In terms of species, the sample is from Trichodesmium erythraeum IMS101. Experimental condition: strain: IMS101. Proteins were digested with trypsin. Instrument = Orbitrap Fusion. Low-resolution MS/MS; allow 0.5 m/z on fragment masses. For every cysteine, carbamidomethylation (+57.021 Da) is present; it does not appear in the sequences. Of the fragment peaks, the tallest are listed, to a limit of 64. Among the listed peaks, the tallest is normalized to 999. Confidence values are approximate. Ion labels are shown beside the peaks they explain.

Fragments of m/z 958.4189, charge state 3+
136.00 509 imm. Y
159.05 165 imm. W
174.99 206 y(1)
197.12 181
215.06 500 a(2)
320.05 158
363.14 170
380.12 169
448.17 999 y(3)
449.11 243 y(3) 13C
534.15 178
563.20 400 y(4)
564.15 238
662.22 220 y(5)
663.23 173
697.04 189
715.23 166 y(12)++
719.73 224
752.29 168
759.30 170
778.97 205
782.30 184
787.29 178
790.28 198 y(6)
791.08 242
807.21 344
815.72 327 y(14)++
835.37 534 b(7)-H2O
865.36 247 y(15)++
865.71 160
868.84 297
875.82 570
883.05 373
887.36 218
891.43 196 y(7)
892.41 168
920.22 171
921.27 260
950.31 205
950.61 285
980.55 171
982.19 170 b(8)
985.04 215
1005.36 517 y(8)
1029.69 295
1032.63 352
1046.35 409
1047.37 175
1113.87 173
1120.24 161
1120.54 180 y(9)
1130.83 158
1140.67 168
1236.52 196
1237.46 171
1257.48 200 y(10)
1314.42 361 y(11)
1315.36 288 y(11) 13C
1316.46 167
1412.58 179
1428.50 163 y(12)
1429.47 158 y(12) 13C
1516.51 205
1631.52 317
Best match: ELSSYWSEYVNSNGHDNTQVDWSR
Assignment confidence: confident
Other possibilities: nothing close
Mods: none
Elemental formula: C124H173N35O45
Calculated monoisotopic mass: 2872.2325 Da
Explained intensity: 43%
Protein match: Ribonuclease J (rnj, Q118P1)
Position in protein: 514-537
Neutral mass: 2872.235 Da